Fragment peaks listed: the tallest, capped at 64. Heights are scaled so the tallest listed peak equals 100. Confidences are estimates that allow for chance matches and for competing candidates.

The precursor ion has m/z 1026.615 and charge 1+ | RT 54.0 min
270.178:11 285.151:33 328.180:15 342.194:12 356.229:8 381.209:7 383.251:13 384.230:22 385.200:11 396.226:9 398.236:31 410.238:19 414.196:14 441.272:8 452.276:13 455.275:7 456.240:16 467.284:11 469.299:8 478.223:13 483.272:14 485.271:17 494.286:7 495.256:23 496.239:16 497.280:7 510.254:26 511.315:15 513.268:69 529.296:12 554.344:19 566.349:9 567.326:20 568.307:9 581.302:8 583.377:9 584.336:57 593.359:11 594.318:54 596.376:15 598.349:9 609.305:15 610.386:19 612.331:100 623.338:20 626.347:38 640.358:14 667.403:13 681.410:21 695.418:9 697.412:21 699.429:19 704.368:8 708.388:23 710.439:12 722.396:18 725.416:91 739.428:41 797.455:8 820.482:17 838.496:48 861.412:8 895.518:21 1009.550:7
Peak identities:
y7	699.429
b3	328.180
b4	456.240
b5	513.268
b6	612.331
b7	725.416
b8	838.496
b9	895.518
b5-H2O	495.256
b5-NH3	496.239
b6-H2O	594.318
b7-NH3	708.388
b8-H2O	820.482
a5	485.271
a6	584.336
a7	697.412
GVL internal	270.178
VQG internal	285.151
QGVL internal	398.236
Proposed peptide: EVVQGVLLGL, 0.99
Modified residues: none
Matched intensity: 52%
Bond coverage: 7 of 9
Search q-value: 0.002
From protein: Eukaryotic translation initiation factor 3 subunit H (EIF3H, O15372)
Location: 61-70
Observed mass: 1025.608 Da
Stretches of unproven order: E1-V3

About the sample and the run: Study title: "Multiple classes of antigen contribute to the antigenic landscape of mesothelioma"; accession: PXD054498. Source organism: Homo sapiens. Recorded for this sample: material: pleural effusion cells; clinical group: epithelioid malignant pleural mesothelioma; extract: HLA class I peptides (W6/32 immunoprecipitation). The peptides under study were measured in the absence of a protease digestion step. MS used: Bruker Daltonics timsTOF series.